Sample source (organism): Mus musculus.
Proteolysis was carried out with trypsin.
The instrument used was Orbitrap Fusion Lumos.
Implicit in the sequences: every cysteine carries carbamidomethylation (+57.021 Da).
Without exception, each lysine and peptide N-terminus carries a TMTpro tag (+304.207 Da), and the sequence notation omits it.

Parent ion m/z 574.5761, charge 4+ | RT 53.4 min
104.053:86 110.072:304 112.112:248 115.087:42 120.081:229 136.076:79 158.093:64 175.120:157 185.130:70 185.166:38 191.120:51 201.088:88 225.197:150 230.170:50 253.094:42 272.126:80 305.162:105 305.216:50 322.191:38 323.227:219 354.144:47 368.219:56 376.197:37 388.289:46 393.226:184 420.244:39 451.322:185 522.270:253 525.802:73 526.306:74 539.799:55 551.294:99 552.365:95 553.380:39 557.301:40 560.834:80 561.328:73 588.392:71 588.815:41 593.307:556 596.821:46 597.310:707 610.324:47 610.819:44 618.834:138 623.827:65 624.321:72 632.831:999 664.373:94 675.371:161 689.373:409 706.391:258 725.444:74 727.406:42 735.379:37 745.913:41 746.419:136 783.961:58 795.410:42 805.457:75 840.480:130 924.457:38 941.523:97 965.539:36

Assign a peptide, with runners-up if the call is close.
- YTSALTHDAILVIAEAFR (confidence 99%)

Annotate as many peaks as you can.
Imm-H = 110.072; Imm-F = 120.081; Imm-Y = 136.076; y_1-17 = 158.093; y_1 = 175.120; int(AL) = 185.130; int(AE) = 201.088; int(HD) = 253.094; int(AEA) = 272.126; y_2-17 = 305.162; tag ion = 305.216; y_2 = 322.191; int(THD) = 354.144; y_3-17 = 376.197; y_3 = 393.226; y_4 = 522.270; b_7^2 = 539.799; y_5 = 593.307; b_8^2 = 597.310; b_9-18^2 = 623.827; b_9^2 = 632.831; b_10^2 = 689.373; y_6 = 706.391; b_4 = 727.406; b_11^2 = 745.913; y_7 = 805.457; b_5 = 840.480; b_6 = 941.523

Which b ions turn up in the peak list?
b4, b5, b6, b7, b8, b9, b10 and b11.

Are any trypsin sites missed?
No.

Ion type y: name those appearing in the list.
y1, y2, y3, y4, y5, y6 and y7.

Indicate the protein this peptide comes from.
Glutamate receptor 3 (Gria3, Q9Z2W9), residues 299 to 316.